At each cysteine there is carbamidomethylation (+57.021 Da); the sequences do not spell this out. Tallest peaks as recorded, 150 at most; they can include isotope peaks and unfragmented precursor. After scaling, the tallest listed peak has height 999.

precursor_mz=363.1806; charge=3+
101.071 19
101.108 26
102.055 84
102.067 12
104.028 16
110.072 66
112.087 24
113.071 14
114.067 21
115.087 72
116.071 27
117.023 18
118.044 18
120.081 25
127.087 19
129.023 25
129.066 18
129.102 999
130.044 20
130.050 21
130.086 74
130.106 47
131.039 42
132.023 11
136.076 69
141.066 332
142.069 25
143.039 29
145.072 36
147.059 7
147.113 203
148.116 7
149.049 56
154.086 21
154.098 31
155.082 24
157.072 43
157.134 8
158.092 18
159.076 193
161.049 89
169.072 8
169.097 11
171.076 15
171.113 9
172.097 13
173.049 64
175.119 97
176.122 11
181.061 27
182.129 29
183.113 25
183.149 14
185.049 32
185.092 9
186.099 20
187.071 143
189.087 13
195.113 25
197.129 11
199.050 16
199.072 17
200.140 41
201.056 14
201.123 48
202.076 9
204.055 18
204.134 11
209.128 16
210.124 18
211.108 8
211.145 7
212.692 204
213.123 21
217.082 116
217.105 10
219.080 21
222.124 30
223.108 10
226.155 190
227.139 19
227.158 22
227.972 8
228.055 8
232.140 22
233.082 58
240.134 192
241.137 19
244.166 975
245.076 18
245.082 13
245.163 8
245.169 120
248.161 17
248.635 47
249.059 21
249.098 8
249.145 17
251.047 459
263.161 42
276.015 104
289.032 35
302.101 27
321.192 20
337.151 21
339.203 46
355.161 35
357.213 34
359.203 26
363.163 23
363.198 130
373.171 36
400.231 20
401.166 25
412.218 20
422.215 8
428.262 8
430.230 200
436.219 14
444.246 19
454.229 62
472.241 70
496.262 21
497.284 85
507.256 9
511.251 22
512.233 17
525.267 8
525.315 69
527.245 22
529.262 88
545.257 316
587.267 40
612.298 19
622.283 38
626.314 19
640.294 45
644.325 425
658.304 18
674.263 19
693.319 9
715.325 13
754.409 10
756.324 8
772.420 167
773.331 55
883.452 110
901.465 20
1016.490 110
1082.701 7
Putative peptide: ADEKVDGEPK, confident
Modified residues: none
Calculated monoisotopic mass: 1086.5193 Da
Mass error: +0.6 ppm
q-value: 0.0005
Precursor neutral mass: 1086.520 Da
Order not shown by the fragments: none
Peak annotations:
imm(K) 101.108
imm(E) 102.055
y_1-H2O 129.102
y_1-NH3 130.086
y_1 147.113
y_1 isotope 148.116
a_2 159.076
b_2 187.071
y_2-H2O 226.155
y_2-NH3 227.139
y_2-H2O isotope 227.158
y_2 244.166
internal EKV-H2O 339.203
internal DEK-H2O 355.161
internal EKV 357.213
internal DEK 373.171
internal VDGE 401.166
y_4-H2O 412.218
y_4 430.230
internal DEKV 472.241
b_5-H2O 525.267
y_5-H2O 527.245
y_5 545.257
y_6-H2O 626.314
b_6-H2O 640.294
y_6 644.325
b_6 658.304
b_7 715.325
y_7-H2O 754.409
y_7 772.420
y_8-H2O 883.452
y_8 901.465
y_9 1016.490

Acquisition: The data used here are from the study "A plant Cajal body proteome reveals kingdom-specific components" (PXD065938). The sample was sourced from Nicotiana benthamiana. Experimental condition: material: leaf; extract: streptavidin-enriched biotinylated proteins; treatment: biotin labelling; method: Q Exactive HF, top7; pooled peak list. The peptides come from proteins digested with trypsin. Multiply charged fragments may be listed at their singly charged m/z, since the data were charge-deconvoluted.